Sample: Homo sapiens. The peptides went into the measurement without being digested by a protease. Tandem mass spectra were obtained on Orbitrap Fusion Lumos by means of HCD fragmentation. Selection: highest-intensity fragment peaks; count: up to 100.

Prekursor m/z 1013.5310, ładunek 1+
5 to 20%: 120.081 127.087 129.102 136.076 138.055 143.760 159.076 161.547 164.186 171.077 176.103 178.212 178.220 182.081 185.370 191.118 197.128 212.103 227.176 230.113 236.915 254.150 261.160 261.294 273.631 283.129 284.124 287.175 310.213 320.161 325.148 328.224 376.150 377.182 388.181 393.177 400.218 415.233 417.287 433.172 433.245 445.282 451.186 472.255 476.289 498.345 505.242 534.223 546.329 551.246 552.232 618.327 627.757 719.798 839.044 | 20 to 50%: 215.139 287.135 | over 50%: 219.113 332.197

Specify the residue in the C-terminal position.
That is tyrosine (Y).

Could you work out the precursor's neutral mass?
1012.524 Da, calculated as (m/z − 1.00728) × 1.

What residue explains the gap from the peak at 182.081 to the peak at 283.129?
Gap of 101.048 observed, consistent with residue mass 101.048 for threonine (T).

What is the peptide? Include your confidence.
- AFIITGQTY | 99%

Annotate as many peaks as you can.
120.081,imm F
136.076,imm Y
182.081,y(1)
191.118,a(2)
219.113,b(2)
283.129,y(2)
287.135,int TGQ
310.213,int IIT-H2O
328.224,int IIT
332.197,b(3)
388.181,int TGQT
393.177,y(3)-H2O
400.218,int ITGQ
417.287,a(4)
445.282,b(4)
451.186,y(4)-NH3
546.329,b(5)
551.246,y(5)-H2O
552.232,y(5)-NH3

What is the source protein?
Adenylosuccinate lyase (ADSL, P30566), residues 235 to 243.

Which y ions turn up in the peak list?
y1 and y2.

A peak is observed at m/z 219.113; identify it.
Peak m/z 219.113 -> b(2): the first 2 residues (AF), charge 1+.